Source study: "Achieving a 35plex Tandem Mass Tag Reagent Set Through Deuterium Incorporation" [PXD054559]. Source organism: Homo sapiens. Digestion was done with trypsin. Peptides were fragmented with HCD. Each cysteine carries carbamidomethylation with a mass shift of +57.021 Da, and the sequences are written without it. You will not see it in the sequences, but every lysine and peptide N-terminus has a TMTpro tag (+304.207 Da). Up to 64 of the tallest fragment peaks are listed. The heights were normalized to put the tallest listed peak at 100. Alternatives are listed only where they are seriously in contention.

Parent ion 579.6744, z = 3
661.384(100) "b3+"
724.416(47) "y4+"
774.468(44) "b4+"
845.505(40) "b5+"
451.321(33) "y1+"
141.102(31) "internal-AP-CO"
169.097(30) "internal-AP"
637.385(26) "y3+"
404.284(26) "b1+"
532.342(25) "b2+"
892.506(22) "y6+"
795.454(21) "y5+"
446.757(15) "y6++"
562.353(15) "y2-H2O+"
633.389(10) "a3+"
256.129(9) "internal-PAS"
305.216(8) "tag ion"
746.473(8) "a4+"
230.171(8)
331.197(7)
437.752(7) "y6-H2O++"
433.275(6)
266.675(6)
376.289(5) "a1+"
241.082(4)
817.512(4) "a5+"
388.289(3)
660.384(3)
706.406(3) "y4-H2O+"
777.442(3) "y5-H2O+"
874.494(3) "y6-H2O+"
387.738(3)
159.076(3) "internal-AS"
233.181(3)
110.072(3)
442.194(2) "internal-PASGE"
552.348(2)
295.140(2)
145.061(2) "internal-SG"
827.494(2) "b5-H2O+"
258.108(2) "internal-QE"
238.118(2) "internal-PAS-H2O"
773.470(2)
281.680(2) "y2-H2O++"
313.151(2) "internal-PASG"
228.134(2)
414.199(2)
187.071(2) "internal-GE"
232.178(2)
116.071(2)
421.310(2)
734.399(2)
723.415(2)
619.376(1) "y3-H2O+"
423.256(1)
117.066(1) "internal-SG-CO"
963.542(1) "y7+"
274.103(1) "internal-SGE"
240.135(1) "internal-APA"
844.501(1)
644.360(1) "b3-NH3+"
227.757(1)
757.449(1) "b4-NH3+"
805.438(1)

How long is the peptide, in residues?
The peptide is 11 residues long.

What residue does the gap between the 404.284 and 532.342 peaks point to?
The peaks are 128.058 apart, matching glutamine (Q) with residue mass 128.059.

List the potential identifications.
VQELAPASGEK
Certainty: 0.99

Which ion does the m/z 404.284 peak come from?
That's b1+ at m/z 404.284, in other words the first residue (V), charge 1+.